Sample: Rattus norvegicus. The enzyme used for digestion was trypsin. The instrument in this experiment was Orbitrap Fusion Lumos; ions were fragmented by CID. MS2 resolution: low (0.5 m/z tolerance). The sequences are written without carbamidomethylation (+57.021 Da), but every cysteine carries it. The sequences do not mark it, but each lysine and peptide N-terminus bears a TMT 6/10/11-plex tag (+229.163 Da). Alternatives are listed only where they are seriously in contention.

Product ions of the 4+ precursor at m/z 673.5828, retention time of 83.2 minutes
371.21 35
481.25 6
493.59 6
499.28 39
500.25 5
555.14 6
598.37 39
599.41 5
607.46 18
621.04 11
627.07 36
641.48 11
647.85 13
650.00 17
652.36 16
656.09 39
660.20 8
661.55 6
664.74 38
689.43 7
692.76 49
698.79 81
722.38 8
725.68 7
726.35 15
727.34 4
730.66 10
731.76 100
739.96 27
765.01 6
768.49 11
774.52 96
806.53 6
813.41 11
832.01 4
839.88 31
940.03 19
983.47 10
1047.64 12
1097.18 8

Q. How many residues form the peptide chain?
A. Number of residues: 23.

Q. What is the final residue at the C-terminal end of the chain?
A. R, arginine.

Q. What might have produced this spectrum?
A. ASDTSDTLHHPSPSSESQVQPVR - 0.99

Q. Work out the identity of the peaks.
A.
371.21: y3
499.28: y4
598.37: y5
726.35: y6
813.41: y7
607.46: y11^2
647.85: b10^2
739.96: b12^2
493.59: b12^3
832.01: b14^2
940.03: b16^2
627.07: b16^3
983.47: b17^2
656.09: b17^3
1047.64: b18^2
1097.18: b19^2
731.76: b19^3
774.52: b20^3
839.88: b22^3
481.25: y4-H2O
730.66: y20^3 or b12-H2O^2
500.25: y4 13C
599.41: y5 13C
727.34: y6 13C

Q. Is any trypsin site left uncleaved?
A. No missed sites.

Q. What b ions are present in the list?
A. b10, b12, b14, b16, b17, b18, b19, b20 and b22.

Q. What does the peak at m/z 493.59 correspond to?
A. m/z 493.59 = b12^3; the first 12 residues (ASDTSDTLHHPS), charge 3+.

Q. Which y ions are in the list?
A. y3, y4, y5, y6, y7 and y11.